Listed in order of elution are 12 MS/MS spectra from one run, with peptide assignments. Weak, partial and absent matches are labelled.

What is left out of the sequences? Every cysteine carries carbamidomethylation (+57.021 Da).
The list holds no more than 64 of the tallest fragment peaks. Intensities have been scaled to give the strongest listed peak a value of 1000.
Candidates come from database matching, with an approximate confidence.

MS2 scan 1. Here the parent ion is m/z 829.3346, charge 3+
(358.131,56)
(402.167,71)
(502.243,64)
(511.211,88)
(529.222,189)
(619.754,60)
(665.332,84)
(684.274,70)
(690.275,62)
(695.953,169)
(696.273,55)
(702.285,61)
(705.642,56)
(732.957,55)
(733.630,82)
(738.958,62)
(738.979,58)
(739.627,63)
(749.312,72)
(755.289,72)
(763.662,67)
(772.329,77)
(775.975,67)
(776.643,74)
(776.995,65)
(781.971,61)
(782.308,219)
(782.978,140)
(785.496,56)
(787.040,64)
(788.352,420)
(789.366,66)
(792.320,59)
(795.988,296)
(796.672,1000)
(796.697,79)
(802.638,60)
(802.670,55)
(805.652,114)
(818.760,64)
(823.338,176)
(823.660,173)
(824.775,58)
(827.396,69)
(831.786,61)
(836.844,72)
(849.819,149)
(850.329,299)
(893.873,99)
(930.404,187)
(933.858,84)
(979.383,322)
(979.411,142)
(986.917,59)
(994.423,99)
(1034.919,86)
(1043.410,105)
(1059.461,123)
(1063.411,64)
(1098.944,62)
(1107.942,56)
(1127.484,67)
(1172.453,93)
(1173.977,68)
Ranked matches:
1. AAEEQGDDQDS[Phospho]EKSKPAGSDGER 0.60
2. AAEEQGDDQDSEKS[Phospho]KPAGSDGER 0.30
The peaks do not settle the modification site.
Interpreted peaks for the first candidate: 502.24 y_10++, 511.21 b_5-H2O, 529.22 b_5, 665.33 y_13-H3PO4++, 738.96 y_20+++, 781.97 y_21+++, 788.35 y_8, 796.67 prec-H3PO4+++, 805.65 y_22+++, 823.34 prec-H2O+++, 823.66 prec-NH3+++, 849.82 b_15++, 930.40 y_18-H3PO4++, 933.86 b_17++, 979.38 y_18++, 994.42 y_19-H3PO4++, 1034.92 y_19-NH3++, 1043.41 y_19++, 1063.41 b_20++, 1098.94 y_20-H2O++, 1107.94 y_20++, 1172.45 y_21++

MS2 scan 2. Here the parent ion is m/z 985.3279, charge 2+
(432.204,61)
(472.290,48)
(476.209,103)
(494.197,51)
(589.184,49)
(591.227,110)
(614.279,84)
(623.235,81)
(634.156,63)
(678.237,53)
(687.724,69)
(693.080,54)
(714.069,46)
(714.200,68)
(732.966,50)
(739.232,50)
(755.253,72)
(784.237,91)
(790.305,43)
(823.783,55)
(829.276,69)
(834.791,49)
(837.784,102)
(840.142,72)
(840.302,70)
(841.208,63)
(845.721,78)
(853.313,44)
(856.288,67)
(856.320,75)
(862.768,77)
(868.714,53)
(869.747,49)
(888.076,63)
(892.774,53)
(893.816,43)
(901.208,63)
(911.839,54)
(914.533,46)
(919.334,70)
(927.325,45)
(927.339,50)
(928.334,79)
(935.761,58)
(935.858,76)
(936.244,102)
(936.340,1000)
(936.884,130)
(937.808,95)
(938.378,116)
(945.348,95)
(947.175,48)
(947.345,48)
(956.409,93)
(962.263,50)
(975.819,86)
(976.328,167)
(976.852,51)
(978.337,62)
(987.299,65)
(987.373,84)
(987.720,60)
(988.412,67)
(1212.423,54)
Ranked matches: no peptide assigned

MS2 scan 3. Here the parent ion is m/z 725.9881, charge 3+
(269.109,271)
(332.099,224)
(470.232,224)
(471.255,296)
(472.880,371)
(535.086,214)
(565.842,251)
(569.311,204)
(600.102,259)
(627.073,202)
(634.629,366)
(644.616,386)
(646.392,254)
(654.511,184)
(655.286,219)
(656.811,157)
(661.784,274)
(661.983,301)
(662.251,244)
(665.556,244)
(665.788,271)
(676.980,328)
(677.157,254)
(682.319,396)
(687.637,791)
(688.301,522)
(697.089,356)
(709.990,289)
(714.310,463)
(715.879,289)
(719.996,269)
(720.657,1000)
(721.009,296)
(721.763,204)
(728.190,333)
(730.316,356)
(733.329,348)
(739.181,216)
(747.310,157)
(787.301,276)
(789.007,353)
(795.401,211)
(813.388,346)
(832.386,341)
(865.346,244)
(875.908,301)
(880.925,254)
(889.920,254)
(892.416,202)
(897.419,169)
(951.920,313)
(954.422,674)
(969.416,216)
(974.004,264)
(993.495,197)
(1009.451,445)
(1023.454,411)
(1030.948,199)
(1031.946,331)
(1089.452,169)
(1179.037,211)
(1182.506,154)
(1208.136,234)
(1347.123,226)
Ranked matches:
1. MHEGDEGPGHHHKPGLGEGTP 0.60
2. something unlisted 0.40
Interpreted peaks: 269.11 b_2, 720.00 prec-H2O+++, 880.93 y_18-H2O++, 889.92 y_18++, 951.92 b_18++, 954.42 y_19++, 1030.95 b_20++

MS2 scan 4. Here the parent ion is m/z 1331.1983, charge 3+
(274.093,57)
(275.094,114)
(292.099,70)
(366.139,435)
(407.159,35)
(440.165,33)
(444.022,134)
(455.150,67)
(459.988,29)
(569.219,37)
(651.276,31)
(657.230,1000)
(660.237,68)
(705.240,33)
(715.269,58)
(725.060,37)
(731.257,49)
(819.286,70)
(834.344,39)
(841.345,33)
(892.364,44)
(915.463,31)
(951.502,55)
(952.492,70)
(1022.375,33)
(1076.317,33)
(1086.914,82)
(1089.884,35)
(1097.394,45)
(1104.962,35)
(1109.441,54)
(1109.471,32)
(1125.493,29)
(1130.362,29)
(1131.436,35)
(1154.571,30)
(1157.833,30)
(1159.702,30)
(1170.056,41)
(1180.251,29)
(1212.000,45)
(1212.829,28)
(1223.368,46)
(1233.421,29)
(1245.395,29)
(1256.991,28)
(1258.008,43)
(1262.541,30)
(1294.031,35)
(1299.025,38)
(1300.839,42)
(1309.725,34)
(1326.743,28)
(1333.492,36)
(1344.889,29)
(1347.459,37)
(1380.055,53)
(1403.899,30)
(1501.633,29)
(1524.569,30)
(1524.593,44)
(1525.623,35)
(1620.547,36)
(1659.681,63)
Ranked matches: no confident match

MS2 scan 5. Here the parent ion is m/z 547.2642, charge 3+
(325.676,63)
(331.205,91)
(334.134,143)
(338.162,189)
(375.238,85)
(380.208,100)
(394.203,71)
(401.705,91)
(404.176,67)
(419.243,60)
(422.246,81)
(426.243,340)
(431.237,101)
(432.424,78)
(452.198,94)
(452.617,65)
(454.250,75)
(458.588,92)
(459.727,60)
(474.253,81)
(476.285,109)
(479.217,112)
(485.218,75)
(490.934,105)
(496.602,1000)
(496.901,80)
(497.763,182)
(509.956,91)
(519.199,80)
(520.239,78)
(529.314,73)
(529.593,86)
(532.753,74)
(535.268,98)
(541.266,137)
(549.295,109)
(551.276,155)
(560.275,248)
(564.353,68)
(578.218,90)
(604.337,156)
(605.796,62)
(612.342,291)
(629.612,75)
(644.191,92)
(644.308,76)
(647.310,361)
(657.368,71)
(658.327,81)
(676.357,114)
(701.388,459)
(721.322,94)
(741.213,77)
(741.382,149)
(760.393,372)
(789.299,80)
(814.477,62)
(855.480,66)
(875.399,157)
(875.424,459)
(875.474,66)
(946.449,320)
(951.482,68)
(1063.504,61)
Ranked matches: no peptide assigned
Several fragments fit a peptide of similar m/z: FADLSEAANR, charge 2, m/z 547.26; its peaks: 431.24 y_4, 560.28 y_5, 647.31 y_6, 760.39 y_7, 875.42 y_8

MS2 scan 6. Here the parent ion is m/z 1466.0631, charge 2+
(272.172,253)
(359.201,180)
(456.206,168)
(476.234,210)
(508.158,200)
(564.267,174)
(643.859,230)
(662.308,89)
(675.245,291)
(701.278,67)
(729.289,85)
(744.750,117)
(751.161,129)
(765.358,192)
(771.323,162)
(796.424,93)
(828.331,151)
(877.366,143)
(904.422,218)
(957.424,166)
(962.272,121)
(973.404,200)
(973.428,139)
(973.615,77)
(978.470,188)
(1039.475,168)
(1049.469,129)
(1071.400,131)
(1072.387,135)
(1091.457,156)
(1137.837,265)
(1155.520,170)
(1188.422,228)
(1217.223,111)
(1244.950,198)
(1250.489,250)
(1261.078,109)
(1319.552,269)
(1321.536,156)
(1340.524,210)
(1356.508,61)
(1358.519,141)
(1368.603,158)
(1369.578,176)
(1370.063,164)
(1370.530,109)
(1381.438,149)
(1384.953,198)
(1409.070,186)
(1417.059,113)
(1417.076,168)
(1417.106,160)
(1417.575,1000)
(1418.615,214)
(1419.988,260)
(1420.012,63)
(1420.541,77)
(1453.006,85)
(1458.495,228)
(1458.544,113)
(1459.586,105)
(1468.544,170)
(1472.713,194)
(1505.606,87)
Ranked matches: unidentified

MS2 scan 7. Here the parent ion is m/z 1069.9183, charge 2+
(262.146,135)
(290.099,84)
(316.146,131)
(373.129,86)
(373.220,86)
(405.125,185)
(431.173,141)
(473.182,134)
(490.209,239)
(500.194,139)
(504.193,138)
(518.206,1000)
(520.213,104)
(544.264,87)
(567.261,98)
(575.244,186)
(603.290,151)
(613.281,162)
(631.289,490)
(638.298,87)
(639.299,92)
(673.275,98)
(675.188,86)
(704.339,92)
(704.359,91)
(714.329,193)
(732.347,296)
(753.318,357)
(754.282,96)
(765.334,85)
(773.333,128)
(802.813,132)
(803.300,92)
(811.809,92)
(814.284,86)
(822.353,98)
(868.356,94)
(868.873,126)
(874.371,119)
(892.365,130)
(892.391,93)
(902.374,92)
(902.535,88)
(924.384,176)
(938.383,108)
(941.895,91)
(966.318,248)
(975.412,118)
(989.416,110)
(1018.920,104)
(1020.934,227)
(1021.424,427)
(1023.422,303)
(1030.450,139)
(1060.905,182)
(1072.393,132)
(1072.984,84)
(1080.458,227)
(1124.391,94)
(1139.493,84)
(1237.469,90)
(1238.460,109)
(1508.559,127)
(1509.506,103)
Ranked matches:
1. SDSDLLTCS[Phospho]PTEDATM[Oxidation]GSR 0.98
Interpreted peaks: 290.10 b_3, 405.13 b_4, 500.19 b_5-H2O, 518.21 b_5, 567.26 y_5, 575.24 y_11-H3PO4++, 613.28 b_6-H2O, 631.29 b_6, 638.30 y_6, 714.33 b_7-H2O, 732.35 b_7, 753.32 y_7, 802.81 y_14-NH3++, 874.37 b_8-H2O, 892.37 b_8, 1020.93 prec-H3PO4++, 1060.91 prec-H2O++, 1080.46 y_10, 1508.56 y_13

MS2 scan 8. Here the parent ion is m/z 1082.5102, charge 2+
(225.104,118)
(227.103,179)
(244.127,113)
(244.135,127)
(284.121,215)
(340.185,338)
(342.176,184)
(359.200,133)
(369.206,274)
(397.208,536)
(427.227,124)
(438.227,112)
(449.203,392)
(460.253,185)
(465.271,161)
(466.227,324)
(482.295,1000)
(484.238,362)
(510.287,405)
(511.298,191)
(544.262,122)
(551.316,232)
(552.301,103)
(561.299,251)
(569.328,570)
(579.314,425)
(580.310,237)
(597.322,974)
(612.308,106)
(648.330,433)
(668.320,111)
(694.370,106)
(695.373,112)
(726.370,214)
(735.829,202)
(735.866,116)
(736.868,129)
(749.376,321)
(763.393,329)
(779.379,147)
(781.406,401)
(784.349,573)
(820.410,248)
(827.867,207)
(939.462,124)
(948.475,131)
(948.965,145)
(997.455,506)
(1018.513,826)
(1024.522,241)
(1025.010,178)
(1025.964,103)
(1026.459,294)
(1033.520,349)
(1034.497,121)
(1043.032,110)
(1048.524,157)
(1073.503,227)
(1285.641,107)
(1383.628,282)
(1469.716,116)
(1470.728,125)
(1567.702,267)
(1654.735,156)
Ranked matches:
1. LGPELSPSPTS[Phospho]PTATSTTPSR 0.80
2. LGPELSPSPT[Phospho]SPTATSTTPSR 0.10
3. LGPELSPS[Phospho]PTSPTATSTTPSR 0.05
The peaks do not settle the modification site.
Interpreted peaks for the first candidate: 227.10 PE internal, 284.12 GPE internal, 340.19 PEL internal, 342.18 y_3-NH3, 359.20 y_3, 397.21 b_4, 460.25 y_4, 482.30 a_5, 510.29 b_5, 561.30 y_5, 569.33 a_6, 579.31 b_6-H2O, 597.32 b_6, 648.33 y_6, 694.37 b_7, 735.83 y_14++, 749.38 y_7, 763.39 b_8-H2O, 781.41 b_8, 784.35 y_15++, 820.41 y_8, 827.87 y_16++, 948.48 y_19-H3PO4++, 997.46 y_19++, 1018.51 y_10, 1025.96 y_20++, 1033.52 prec-H3PO4++, 1048.52 b_11-H3PO4, 1073.50 prec-H2O++, 1285.64 y_13-H3PO4, 1383.63 y_13, 1469.72 y_15-H3PO4, 1470.73 y_15-H3PO4 isotope, 1567.70 y_15, 1654.74 y_16

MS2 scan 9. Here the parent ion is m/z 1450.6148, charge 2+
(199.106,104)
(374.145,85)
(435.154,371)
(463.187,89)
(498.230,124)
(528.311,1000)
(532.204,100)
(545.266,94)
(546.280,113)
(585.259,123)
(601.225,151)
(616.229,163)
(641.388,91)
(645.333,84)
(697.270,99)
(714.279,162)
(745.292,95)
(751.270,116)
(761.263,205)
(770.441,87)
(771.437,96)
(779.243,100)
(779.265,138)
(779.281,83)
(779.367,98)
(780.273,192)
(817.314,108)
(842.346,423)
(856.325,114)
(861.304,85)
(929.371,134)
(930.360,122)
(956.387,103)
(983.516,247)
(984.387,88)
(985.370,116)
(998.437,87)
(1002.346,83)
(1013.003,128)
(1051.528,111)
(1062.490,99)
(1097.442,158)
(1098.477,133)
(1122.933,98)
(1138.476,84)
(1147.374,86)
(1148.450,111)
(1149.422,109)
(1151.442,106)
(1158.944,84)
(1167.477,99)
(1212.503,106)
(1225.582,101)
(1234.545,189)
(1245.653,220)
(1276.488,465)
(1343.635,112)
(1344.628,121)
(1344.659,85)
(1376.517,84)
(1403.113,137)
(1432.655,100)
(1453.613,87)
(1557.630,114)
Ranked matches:
1. M[Oxidation]AESPCSPSGQQPPSPPS[Phospho]PDELPANVK 0.90
Interpreted peaks: 435.15 b_4, 498.23 PSGQQ internal, 528.31 y_5, 532.20 b_5, 641.39 y_6, 751.27 a_7, 761.26 b_7-H2O, 770.44 y_7, 779.27 b_7, 1002.35 b_10-H2O, 1051.53 y_10-H3PO4, 1148.45 b_11, 1245.65 y_12-H3PO4, 1276.49 b_12, 1343.64 y_12, 1344.63 y_12 isotope, 1557.63 b_15

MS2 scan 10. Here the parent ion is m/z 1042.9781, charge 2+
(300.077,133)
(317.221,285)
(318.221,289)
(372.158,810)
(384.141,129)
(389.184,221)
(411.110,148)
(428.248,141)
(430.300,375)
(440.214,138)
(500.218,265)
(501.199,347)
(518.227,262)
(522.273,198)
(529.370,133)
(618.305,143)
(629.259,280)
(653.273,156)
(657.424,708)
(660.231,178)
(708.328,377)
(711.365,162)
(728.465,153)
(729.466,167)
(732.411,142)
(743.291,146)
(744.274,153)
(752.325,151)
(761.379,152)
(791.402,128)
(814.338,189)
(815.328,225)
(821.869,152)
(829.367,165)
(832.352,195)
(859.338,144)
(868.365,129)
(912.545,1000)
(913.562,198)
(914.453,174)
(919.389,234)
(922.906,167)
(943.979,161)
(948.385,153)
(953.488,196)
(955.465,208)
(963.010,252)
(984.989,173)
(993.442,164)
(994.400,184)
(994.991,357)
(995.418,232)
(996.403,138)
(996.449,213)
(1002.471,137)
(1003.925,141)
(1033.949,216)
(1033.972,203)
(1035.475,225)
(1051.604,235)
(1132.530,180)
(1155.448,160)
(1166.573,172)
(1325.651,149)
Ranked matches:
1. QLM[Oxidation]EQDASSS[Phospho]PSAQVIGLK 0.75
2. QLM[Oxidation]EQDASS[Phospho]SPSAQVIGLK 0.20
The peaks do not settle the modification site.
Interpreted peaks for the first candidate: 317.22 y_3, 372.16 b_3-NH3, 389.18 b_3, 430.30 y_4, 500.22 b_4-H2O, 501.20 b_4-NH3, 518.23 b_4, 529.37 y_5, 618.31 y_12-H2O++, 629.26 b_5-NH3, 657.42 y_6, 728.47 y_7, 743.29 b_6-H2O, 744.27 b_6-NH3, 814.34 b_7-H2O, 815.33 b_7-NH3, 832.35 b_7, 912.55 y_9, 919.39 b_8, 1033.97 prec-H2O++, 1166.57 y_11

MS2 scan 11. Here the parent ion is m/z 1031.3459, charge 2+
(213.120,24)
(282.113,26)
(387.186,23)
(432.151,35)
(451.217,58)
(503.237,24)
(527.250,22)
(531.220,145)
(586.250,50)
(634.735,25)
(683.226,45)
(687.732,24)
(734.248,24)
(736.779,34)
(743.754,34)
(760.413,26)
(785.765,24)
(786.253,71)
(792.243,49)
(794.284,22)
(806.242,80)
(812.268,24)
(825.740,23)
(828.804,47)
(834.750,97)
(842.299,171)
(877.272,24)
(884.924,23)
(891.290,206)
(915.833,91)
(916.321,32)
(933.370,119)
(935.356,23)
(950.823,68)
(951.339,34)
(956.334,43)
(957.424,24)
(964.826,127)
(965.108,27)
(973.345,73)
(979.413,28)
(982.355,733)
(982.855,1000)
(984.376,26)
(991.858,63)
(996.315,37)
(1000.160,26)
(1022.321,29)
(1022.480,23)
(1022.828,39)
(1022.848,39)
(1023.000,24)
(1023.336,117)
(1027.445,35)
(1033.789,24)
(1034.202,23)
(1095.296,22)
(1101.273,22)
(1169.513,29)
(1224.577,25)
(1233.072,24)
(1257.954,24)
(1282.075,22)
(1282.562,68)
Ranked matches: unidentified

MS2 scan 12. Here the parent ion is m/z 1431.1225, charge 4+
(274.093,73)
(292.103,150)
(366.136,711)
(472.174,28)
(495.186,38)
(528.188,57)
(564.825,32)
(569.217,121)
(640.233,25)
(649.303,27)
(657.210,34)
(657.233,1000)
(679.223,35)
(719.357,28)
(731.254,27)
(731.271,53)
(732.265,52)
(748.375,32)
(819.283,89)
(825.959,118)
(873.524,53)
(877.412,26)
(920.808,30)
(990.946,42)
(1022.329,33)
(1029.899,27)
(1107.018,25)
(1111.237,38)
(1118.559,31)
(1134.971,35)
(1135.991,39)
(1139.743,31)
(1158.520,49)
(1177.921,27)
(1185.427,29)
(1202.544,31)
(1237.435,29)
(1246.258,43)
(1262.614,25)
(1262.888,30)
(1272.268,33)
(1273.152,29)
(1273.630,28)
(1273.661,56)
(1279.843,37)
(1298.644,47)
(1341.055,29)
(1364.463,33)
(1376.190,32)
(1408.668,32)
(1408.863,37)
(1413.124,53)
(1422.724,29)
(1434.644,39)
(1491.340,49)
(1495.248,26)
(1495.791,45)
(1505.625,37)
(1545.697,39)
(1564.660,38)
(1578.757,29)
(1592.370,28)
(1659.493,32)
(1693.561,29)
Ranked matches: unidentified

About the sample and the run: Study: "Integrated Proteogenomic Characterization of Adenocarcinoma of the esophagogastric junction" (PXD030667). Origin (species): Homo sapiens. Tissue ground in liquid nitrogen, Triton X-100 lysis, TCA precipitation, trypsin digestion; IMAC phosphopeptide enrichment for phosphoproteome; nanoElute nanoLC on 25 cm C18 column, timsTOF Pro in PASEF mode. Protease used: trypsin.